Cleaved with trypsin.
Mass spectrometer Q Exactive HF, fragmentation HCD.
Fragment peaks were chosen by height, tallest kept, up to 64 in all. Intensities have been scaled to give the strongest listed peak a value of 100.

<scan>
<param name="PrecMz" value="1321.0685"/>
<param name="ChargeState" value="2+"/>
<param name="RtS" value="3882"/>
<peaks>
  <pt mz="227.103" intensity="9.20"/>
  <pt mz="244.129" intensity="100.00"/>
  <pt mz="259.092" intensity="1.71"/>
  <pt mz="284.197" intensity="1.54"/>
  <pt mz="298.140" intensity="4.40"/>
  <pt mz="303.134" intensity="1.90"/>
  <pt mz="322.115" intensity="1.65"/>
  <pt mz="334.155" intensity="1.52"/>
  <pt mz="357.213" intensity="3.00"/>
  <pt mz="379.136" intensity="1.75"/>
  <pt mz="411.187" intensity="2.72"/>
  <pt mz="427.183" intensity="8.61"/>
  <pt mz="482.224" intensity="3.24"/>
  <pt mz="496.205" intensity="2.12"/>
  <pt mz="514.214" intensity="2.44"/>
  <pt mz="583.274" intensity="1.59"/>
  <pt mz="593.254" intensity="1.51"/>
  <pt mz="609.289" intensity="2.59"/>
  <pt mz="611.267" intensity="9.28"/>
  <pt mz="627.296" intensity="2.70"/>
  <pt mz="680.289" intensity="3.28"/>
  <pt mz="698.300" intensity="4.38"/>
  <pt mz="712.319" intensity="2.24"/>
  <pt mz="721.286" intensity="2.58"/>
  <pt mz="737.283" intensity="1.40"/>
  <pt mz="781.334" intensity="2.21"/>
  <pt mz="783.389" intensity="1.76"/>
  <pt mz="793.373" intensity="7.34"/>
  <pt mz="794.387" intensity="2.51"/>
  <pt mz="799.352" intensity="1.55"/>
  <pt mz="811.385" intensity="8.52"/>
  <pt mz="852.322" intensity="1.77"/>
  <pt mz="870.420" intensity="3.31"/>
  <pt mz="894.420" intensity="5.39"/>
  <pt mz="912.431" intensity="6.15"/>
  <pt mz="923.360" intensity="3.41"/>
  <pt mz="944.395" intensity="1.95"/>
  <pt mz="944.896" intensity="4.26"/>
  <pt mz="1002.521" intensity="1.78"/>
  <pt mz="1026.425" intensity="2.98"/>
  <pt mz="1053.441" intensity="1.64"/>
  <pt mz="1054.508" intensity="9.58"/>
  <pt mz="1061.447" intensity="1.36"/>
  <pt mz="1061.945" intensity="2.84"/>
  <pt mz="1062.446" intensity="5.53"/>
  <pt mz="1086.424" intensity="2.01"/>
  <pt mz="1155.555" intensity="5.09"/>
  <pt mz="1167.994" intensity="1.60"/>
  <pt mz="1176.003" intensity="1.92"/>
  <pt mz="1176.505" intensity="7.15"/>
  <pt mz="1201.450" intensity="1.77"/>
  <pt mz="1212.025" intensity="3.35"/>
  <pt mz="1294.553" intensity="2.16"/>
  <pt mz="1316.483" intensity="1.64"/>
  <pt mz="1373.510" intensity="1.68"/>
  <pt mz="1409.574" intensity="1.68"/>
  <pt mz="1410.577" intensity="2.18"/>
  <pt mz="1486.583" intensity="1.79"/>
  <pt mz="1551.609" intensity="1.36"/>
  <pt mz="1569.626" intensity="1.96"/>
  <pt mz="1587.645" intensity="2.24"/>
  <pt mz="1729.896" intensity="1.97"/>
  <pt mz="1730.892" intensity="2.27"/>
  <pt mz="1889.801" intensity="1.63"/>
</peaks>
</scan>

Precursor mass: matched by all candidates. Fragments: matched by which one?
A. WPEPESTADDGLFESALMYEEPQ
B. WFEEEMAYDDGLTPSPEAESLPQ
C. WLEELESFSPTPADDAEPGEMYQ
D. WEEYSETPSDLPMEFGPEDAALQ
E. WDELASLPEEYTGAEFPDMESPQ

The peptide is WFEEEMAYDDGLTPSPEAESLPQ (B). Matched ions (b and y): 1 for A, 15 for B, 0 for C, 0 for D and 2 for E.

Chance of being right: 0.99
Identified fragments: 227.103 -> y2-17, 244.129 -> y2, 259.092 -> EE internal, 298.140 -> PEA internal, 334.155 -> b2, 357.213 -> y3, 411.187 -> PSPE internal, 427.183 -> PEAE internal, 482.224 -> PSPEA internal, 514.214 -> PEAES internal, 611.267 -> PSPEAE internal, 627.296 -> y6-17, 721.286 -> b5, 852.322 -> b6, 870.420 -> y8, 923.360 -> b7, 1054.508 -> y10, 1086.424 -> b8, 1155.555 -> y11, 1201.450 -> b9, 1316.483 -> b10, 1373.510 -> b11, 1486.583 -> b12, 1569.626 -> b13-18, 1587.645 -> b13